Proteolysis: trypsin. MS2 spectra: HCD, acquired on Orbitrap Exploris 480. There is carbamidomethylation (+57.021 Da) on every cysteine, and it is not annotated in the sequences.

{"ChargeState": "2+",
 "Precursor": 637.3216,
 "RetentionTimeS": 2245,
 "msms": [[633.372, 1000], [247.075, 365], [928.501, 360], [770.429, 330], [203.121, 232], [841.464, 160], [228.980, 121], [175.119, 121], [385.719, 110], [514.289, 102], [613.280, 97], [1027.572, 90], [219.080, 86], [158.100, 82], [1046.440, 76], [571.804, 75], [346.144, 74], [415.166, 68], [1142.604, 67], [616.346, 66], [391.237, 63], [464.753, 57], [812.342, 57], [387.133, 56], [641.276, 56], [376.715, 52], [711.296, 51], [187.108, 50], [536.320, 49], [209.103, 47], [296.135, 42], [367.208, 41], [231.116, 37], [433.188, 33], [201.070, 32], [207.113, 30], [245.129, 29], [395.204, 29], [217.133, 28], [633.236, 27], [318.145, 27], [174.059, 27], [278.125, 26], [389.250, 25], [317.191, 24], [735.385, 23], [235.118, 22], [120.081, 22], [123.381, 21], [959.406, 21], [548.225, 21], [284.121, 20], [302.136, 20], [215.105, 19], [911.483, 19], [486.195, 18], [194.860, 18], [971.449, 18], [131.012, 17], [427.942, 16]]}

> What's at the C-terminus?
Arginine (R)

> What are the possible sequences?
1. MDVSAHPFTIR, probability 0.99

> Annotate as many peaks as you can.
y5 at 633.372, b2 at 247.075, y8 at 928.501, y6 at 770.429, y7 at 841.464, y1 at 175.119, y6(2+) at 385.719, y9(2+) at 514.289, a6 at 613.280, y9 at 1027.572, a2 at 219.080, y10(2+) at 571.804, b3 at 346.144, b4-H2O at 415.166, y10 at 1142.604, y5-NH3 at 616.346, y8(2+) at 464.753, b6 at 641.276, y6-H2O(2+) at 376.715, int. VS at 187.108, y4 at 536.320, int. AH at 209.103, int. SAH at 296.135, int. PF at 245.129, int. VSAH at 395.204, int. PF-CO at 217.133, a3 at 318.145, int. SAH-H2O at 278.125, y3 at 389.250, y5(2+) at 317.191, int. HP at 235.118, imm. F at 120.081, int. DVS at 302.136, int. DV at 215.105, y8-NH3 at 911.483, b5-H2O at 486.195